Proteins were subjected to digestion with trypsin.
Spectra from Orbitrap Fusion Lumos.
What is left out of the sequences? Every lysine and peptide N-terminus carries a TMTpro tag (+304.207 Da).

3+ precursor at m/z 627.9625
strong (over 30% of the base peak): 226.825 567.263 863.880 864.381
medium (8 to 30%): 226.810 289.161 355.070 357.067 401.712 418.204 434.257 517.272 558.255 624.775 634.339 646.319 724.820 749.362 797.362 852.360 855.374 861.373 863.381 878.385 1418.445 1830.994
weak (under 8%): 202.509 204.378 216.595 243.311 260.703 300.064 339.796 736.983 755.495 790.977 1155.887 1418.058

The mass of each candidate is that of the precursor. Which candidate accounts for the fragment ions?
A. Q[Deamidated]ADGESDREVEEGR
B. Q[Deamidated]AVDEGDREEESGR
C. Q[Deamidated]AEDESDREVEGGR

Choose C, Q[Deamidated]AEDESDREVEGGR.

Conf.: near certain
Ions assigned: y3 (289.16) | y7^2+ (401.71) | y4 (418.20) | b1 (434.26) | y5 (517.27) | y10-H2O^2+ (558.26) | y10^2+ (567.26) | y11^2+ (624.78) | b3 (634.34) | y6 (646.32) | y13^2+ (724.82) | b4 (749.36) | b11^2+ (797.36) | b5-NH3 (861.37)